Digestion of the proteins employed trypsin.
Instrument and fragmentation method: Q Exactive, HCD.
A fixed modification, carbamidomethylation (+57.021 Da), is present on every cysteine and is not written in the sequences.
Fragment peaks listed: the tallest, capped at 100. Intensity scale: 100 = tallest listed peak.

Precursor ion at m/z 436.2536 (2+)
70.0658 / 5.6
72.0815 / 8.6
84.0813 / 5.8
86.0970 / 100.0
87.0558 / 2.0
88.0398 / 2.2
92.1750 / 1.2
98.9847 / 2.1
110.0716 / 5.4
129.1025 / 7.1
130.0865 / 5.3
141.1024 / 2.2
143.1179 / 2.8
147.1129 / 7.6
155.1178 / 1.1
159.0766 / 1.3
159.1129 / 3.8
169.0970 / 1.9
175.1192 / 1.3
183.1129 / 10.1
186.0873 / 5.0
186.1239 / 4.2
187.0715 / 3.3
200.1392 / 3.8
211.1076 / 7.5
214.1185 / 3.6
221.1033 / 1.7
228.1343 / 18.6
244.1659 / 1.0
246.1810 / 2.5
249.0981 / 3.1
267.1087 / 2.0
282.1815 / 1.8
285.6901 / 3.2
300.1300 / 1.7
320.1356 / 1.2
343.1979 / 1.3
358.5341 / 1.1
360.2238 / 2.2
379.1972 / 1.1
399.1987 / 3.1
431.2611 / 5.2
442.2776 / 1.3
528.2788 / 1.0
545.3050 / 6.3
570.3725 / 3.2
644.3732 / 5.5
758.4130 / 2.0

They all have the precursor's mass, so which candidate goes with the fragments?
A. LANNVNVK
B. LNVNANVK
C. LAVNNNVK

Answer: B

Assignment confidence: 0.99
Interpreted peaks: [(86.0970, "immonium L/I"), (228.1343, "b_2"), (72.0815, "immonium V"), (147.1129, "y_1"), (211.1076, "b_2-17"), (129.1025, "y_1-18"), (545.3050, "y_5"), (84.0813, "immonium K-17"), (644.3732, "y_6"), (130.0865, "y_1-17"), (431.2611, "y_4"), (186.0873, "int. NA"), (186.1239, "int. NV-28"), (200.1392, "a_2"), (214.1185, "int. NV"), (399.1987, "int. NVNA"), (246.1810, "y_2"), (360.2238, "y_3"), (87.0558, "immonium N"), (758.4130, "y_7"), (300.1300, "int. NAN"), (343.1979, "y_3-17"), (528.2788, "y_5-17")]